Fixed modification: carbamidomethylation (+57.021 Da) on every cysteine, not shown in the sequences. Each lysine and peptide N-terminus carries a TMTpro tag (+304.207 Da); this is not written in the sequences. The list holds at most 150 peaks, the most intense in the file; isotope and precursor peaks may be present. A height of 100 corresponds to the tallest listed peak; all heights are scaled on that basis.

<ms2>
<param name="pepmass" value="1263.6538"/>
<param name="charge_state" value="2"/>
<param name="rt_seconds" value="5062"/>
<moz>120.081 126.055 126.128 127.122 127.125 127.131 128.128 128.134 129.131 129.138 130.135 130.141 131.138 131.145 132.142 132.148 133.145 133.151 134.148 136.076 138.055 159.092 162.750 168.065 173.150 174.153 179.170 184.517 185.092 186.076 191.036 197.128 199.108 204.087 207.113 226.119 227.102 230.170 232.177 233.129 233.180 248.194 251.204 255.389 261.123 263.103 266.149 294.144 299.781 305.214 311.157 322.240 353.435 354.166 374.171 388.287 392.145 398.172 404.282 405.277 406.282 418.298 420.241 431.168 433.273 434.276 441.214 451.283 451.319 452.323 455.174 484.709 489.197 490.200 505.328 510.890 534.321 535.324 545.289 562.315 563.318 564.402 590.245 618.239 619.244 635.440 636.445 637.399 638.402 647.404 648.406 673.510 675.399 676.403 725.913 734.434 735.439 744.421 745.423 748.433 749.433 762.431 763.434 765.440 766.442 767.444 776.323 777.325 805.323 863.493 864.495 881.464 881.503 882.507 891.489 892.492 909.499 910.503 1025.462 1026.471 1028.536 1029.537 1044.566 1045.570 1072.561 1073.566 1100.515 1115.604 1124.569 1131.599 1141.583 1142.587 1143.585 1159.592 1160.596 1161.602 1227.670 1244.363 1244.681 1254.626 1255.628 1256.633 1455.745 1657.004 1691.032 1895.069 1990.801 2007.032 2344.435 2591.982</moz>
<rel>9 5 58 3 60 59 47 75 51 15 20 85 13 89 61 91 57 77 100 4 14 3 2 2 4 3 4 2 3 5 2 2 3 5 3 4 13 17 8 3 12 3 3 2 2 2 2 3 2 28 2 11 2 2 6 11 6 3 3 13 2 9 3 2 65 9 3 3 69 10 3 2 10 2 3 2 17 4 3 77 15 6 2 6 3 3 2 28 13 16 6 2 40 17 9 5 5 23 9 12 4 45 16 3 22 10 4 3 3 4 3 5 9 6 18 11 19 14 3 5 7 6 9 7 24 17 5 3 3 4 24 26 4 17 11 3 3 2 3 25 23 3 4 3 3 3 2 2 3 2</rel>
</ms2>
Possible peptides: {"QELSFYSIPEFDEWK": "99%"}
Modified residues: only the fixed ones
Chemical formula: C107[13C]14H174N20[15N]4O34
Calculated monoisotopic mass: 2525.2975 Da
Precursor error: -1.8 ppm
Intensity explained: 87%
Measured neutral mass: 2525.293 Da
Residues the ladder does not order: P9-E10
Fragment matches:
451.319 → y1
637.399 → y2
766.442 → y3
881.464 → y4
1028.536 → y5
1254.626 → y7
433.273 → b1
562.315 → b2
675.399 → b3
762.431 → b4
909.499 → b5
1072.561 → b6
1159.592 → b7
748.433 → y3-H2O
545.289 → b2-NH3
744.421 → b4-H2O
891.489 → b5-H2O
1141.583 → b7-H2O
405.277 → a1
534.321 → a2
647.404 → a3
734.434 → a4
881.503 → a5
1044.566 → a6
1131.599 → a7
199.108 → internal PE-CO
227.102 → internal PE
263.103 → internal FD
374.171 → internal PEF
392.145 → internal EFD
398.172 → internal SFY
489.197 → internal PEFD
618.239 → internal PEFDE
120.081 → imm. F
136.076 → imm. Y
159.092 → imm. W
305.214 → tag ion
126.128 → reporter
127.122 → reporter
127.125 → reporter
127.131 → reporter
128.128 → reporter
128.134 → reporter
129.131 → reporter
129.138 → reporter
130.135 → reporter
130.141 → reporter
131.138 → reporter
131.145 → reporter
132.142 → reporter
132.148 → reporter
133.145 → reporter
133.151 → reporter
134.148 → reporter
406.282 → a1 iso1
434.276 → b1 iso1
452.323 → y1 iso1
490.200 → internal PEFD iso1
535.324 → a2 iso1
563.318 → b2 iso1
619.244 → internal PEFDE iso1
638.402 → y2 iso1
648.406 → a3 iso1
676.403 → b3 iso1
745.423 → b4-H2O iso1
749.433 → y3-H2O iso1
763.434 → b4 iso1
767.444 → y3 iso1
882.507 → a5 iso1
892.492 → b5-H2O iso1
910.503 → b5 iso1
1029.537 → y5 iso1
1045.570 → a6 iso1
1073.566 → b6 iso1
1142.587 → b7-H2O iso1
1143.585 → b7-H2O iso2
1160.596 → b7 iso1
1161.602 → b7 iso2
1255.628 → y7 iso1
1256.633 → y7 iso2

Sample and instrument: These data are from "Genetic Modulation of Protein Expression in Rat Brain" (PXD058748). The sample material stems from Rattus norvegicus. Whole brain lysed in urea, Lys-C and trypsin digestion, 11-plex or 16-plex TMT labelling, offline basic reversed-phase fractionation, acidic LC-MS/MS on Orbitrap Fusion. Sample details: material: whole brain. The proteins had been digested by trypsin. MS2 spectra: HCD, acquired on Orbitrap Fusion.